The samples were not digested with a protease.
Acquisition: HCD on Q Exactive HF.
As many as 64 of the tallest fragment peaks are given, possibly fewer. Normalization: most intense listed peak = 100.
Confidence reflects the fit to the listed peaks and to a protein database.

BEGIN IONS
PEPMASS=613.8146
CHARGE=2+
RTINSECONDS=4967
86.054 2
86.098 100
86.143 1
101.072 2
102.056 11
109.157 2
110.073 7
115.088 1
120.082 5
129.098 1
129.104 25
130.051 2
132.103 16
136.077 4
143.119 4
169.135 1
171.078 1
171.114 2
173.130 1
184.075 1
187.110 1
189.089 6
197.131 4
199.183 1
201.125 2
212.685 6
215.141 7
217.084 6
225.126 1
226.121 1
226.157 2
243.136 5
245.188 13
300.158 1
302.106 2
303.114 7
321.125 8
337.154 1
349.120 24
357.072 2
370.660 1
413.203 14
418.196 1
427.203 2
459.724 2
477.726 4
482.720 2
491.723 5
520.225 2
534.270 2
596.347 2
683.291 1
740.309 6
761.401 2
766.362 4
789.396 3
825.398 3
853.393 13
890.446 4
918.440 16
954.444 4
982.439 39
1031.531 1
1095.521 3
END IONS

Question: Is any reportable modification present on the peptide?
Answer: Yes. Modification entry: oxidation on M3.

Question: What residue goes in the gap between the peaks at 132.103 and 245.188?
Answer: Gap 113.085: leucine or isoleucine (L/I), residue mass 113.084.

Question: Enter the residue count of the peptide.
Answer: 10 amino acid residues.

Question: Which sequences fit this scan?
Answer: SEM[+15.9949]RYGIEIL (near certain)

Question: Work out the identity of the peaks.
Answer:
- imm. L/I, 86.098
- b8, 982.439
- b8-CH4SO, 918.440
- y1, 132.103
- b7, 853.393
- y2, 245.188
- imm. E, 102.056
- internal IE-CO, 215.141
- b6, 740.309
- a2, 189.089
- b2, 217.084
- internal IE, 243.136
- b8++, 491.723
- internal GI-CO, 143.119
- a8, 954.444
- imm. Y, 136.077
- b9, 1095.521
- a7, 825.398
- b7-CH4SO, 789.396
- internal GI, 171.114
- b7++, 427.203
- b4, 520.225
- b8-H2O++, 482.720
- b6++, 370.660
- internal IE-H2O, 225.126
- b7-H2O++, 418.196
- internal GIE, 300.158
- b5, 683.291
- b9-CH4SO, 1031.531

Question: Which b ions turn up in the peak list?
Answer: b2, b4, b5, b6, b7, b8 and b9.

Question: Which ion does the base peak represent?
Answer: m/z 86.098 corresponds to imm. L/I, i.e. the immonium ion of leucine or isoleucine.

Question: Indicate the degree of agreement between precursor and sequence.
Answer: Using the theoretical m/z of 613.8079, one obtains an error of +10.9 ppm.